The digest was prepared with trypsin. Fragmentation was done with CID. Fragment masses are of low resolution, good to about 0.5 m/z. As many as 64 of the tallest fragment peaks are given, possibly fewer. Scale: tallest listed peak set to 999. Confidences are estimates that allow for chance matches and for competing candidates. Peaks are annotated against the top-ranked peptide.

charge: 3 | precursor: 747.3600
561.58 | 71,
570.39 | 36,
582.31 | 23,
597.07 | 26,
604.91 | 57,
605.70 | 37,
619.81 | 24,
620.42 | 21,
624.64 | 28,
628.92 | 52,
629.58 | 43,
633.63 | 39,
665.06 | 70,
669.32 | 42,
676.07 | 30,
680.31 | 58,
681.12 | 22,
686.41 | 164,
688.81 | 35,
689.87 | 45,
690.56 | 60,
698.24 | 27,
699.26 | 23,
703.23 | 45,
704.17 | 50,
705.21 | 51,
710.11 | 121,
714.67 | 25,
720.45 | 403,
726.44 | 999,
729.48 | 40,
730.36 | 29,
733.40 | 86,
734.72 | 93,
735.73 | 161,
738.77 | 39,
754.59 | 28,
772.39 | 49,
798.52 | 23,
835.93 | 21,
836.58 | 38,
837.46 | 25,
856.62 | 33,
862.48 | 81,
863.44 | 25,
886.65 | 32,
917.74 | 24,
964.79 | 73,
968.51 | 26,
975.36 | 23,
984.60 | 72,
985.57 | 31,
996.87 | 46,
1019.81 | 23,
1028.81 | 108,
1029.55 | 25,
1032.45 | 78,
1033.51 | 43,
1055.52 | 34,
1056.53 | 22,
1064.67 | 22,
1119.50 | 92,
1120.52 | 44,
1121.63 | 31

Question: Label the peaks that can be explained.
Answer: y18^3+ at 686.41, y19^3+ at 710.11, y5 at 733.40, y12^2+ at 734.72, b8 at 772.39, y6 at 862.48, y6 iso1 at 863.44, b10 at 984.60, b10 iso1 at 985.57, y18^2+ at 1028.81, y8 at 1032.45, y9 at 1119.50, y9 iso1 at 1120.52

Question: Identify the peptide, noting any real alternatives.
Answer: IAGASEKDIVHSGLEYTM(ox)M(ox)R (very strong)

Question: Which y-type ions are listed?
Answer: y5, y6, y8, y9, y12, y18 and y19.